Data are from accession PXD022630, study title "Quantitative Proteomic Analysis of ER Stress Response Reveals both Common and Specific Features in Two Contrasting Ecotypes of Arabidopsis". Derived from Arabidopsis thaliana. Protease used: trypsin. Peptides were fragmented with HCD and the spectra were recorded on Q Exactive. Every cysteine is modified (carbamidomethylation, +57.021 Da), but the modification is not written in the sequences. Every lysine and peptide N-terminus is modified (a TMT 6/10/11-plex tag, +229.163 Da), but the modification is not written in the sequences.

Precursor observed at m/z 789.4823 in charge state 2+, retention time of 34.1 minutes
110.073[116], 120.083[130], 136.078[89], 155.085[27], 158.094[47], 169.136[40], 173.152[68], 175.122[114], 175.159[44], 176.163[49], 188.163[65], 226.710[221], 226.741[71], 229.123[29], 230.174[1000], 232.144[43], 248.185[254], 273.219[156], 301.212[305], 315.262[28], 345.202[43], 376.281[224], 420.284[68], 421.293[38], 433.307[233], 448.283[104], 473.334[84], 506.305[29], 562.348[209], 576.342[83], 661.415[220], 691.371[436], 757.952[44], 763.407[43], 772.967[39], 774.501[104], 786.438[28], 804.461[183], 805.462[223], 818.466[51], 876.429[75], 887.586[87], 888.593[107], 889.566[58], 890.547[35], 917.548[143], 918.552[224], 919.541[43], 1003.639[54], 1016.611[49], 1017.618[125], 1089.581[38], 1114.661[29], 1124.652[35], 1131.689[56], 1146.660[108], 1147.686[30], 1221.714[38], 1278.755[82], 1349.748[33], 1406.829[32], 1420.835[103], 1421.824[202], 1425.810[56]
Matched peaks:
ion	m/z
Imm-F	120.083
intact tag	230.174
a1+	273.219
b1+	301.212
y1+	376.281
a2+	420.284
a2+ isotope	421.293
y2+	433.307
b2+	448.283
y3+	562.348
b3+	576.342
y4+	661.415
b4+	691.371
y5+	774.501
b5-H2O+	786.438
b5+	804.461
y6+	887.586
b6+	917.548
b7+	1016.611
Sequence: AFQDLIVEGK
How sure: confident, 99%
Modified residues: only the fixed ones | Formula: C67[13C]8H122N14[15N]2O20 | Precursor error: +17.1 ppm | Share of listed intensity explained: 53% | Bonds covered: 9 of 9 | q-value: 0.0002 | Observed mass: 1576.950 Da